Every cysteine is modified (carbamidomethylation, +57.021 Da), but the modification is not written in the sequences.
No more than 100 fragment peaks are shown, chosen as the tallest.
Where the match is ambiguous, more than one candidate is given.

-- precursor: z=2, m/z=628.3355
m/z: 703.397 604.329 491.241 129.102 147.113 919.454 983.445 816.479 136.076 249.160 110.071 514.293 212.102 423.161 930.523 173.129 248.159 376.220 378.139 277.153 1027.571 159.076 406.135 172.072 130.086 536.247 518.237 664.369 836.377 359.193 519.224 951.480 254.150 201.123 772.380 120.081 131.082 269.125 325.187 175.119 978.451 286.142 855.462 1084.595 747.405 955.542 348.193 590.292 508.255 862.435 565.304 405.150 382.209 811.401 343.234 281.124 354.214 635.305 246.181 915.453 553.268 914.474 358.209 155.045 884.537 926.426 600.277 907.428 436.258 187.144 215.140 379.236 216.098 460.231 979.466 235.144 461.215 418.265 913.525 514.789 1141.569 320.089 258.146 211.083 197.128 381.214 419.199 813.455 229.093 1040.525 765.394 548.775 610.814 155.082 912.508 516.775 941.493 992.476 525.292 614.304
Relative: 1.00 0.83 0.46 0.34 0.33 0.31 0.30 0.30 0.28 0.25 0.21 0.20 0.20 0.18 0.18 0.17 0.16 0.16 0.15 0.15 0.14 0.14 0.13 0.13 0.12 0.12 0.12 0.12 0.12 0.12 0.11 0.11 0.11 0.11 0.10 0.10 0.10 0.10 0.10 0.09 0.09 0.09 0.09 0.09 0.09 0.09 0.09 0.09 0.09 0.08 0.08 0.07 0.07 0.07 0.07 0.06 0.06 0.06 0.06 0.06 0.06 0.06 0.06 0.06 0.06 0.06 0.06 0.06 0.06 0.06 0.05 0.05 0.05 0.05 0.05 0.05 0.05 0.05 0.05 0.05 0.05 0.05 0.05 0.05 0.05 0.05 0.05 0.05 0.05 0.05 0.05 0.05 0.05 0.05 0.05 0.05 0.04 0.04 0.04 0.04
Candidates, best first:
* GNGPNLVIDQTK - 99%
Observed mass: 1254.656 Da
Termini: one end was not made by the enzyme
Annotation:
703.40  y6
604.33  y5
491.24  y4
129.10  y1-H2O
147.11  y1
816.48  y7
514.29  y9++
212.10  int PN
423.16  b5-NH3
930.52  y8
248.16  y2
376.22  y3
1027.57  y9
172.07  b2
130.09  y1-NH3
536.25  b6-NH3
359.19  y3-NH3
269.13  int NGP
325.19  int PNL
1084.60  y10
747.41  b8-H2O
862.44  b9-H2O
382.21  int GPNL
635.31  b7-NH3
553.27  b6
358.21  y3-H2O
155.05  b2-NH3
211.08  b3-H2O
229.09  b3
155.08  int GP
912.51  y8-H2O

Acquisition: Protein digestion was performed with trypsin. Fragment ions were generated by HCD.